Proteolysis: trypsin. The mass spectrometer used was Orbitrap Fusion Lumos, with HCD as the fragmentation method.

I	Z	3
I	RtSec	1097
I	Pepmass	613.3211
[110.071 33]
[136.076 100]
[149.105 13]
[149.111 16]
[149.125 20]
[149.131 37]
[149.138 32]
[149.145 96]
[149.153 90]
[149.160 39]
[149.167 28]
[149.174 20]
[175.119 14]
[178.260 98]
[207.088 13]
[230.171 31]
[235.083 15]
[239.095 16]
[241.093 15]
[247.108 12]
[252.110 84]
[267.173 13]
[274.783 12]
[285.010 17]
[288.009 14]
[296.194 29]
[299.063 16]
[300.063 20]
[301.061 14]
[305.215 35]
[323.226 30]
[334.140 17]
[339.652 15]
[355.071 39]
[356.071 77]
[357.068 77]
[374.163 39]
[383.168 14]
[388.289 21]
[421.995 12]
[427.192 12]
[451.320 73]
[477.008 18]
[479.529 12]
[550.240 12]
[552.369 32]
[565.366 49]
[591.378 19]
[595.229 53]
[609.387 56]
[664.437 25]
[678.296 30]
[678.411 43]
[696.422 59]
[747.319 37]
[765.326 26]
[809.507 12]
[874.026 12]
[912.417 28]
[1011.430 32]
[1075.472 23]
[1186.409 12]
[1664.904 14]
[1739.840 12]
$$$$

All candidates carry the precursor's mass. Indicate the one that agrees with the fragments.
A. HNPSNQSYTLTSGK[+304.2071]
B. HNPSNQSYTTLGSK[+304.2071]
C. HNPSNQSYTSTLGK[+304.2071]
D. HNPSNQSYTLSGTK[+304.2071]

D fits best. The b and y ion matches total 9 for A, 8 for B, 8 for C and 11 for D.

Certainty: very strong
Peak identities: [(110.071, "imm. H"), (136.076, "imm. Y"), (235.083, "b2-NH3"), (252.110, "b2"), (296.194, "y3-H2O^2"), (305.215, "tag ion"), (339.652, "b6^2"), (374.163, "b7-H2O^2"), (383.168, "b7^2"), (427.192, "int. PSNQ"), (451.320, "y1"), (550.240, "b5"), (552.369, "y2"), (591.378, "y3-H2O"), (609.387, "y3"), (678.296, "b6"), (678.411, "y4-H2O"), (696.422, "y4"), (747.319, "b7-H2O"), (765.326, "b7"), (809.507, "y5"), (1011.430, "b9-H2O")]